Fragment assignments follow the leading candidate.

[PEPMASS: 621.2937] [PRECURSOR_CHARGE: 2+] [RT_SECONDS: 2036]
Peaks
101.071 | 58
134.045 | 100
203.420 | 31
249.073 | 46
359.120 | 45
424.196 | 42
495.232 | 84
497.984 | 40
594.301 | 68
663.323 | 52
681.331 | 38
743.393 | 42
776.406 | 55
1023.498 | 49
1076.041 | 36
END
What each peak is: 134.045 [y1 +D], 249.073 [y2 +D], 424.196 [b5], 495.232 [b6 +A], 594.301 [b7 +V], 681.331 [b8 +S], 359.120 [y3-H2O], 663.323 [b8-H2O], 776.406 [b9-H2O], 101.071 [imm. Q]
Top candidate: ASAGHAVSIAQDD
ID confidence: 99%
Other contenders: -
Mods: none; Formula: C50H80N16O21; Calculated monoisotopic mass: 1240.5684 Da; Mass error: +3.6 ppm; Intensity explained: 75%; Cleavages seen: 6 of 12; Precursor neutral mass: 1240.573 Da; Peptide ends: one end was not made by the enzyme

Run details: The sample was prepared from Homo sapiens. Recorded for this sample: strain: Ishikawa; material: cells; treatment: IgG control immunoprecipitation. Proteins were cut into peptides with trypsin. MS2 spectra: HCD, acquired on LTQ Orbitrap Elite.